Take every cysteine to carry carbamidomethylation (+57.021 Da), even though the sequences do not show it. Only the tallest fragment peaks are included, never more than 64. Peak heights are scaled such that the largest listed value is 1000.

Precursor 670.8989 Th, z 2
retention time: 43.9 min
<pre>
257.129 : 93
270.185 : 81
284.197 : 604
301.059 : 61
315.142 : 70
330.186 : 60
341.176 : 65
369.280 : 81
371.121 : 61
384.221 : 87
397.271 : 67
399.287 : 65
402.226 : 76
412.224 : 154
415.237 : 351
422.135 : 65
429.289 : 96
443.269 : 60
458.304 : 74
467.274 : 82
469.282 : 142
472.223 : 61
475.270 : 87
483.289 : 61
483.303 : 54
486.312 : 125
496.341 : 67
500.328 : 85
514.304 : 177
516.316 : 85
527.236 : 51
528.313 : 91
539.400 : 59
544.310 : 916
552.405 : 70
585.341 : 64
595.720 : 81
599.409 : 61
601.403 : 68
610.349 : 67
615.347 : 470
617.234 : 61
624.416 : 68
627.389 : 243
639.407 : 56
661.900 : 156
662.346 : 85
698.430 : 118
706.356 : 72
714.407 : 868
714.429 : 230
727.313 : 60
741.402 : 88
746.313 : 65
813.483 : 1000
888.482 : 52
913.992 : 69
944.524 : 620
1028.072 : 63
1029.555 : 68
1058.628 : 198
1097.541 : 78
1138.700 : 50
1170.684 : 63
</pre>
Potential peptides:
1) GLLLMVVAPSGVGK (prob. 99%)
Modified residues: none; Calculated mass: 1339.7897 Da; Matched intensity: 52%; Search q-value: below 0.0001; Protein match: Guanylate kinase (gmk, Q9A7N9); Protein positions: 10-23; Protein's organism: Caulobacter vibrioides; Measured neutral mass: 1339.783 Da
Fragment annotation:
b3	284.197
internal MVV	330.186
internal LMVV	443.269
y6	544.310
y7	615.347
b6	627.389
precursor-18^2	661.900
y8	714.407
y9	813.483
y10	944.524
y12	1170.684

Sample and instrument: The sample derives from Caulobacter vibrioides NA1000. Washed cell pellets lysed by pressure disruption with 0.01% SDS; FASP with DTT/iodoacetamide and overnight trypsin digestion; nanoElute C18 25 cm nano-LC coupled to timsTOF Pro, DDA-PASEF, Mascot search. The sample: strain: NA1000; material: whole cells. Protease for the digest: trypsin. The measurements were made on timsTOF Pro.